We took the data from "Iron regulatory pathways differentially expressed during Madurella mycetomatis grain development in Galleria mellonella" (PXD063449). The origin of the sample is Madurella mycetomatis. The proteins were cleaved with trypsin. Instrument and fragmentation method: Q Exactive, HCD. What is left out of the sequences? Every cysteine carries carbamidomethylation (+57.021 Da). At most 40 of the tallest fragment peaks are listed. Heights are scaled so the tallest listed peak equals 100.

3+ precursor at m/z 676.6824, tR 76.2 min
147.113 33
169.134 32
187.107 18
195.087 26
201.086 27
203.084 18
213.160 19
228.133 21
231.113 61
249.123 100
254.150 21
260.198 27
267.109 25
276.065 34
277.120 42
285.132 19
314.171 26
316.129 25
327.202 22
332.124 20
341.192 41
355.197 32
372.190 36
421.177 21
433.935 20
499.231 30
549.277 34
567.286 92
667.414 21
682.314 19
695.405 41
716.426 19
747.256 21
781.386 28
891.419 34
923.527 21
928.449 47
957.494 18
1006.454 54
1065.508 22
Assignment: TPGVIGGLLDVDCDENIIK - 90%
Mods: only the fixed ones; Chemical formula: C87H146N22O31S; Precursor error: +0.4 ppm; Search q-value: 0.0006; Residues whose order the peaks leave open: T1-V4, I5-L8, L9-D10, C13-I17
Identified fragments: 147.113 y1, 228.133 a3, 254.150 int. PGV, 260.198 y2, 327.202 a4, 355.197 b4, 667.414 a8, 695.405 b8, 891.419 y7, 923.527 b10, 1006.454 y8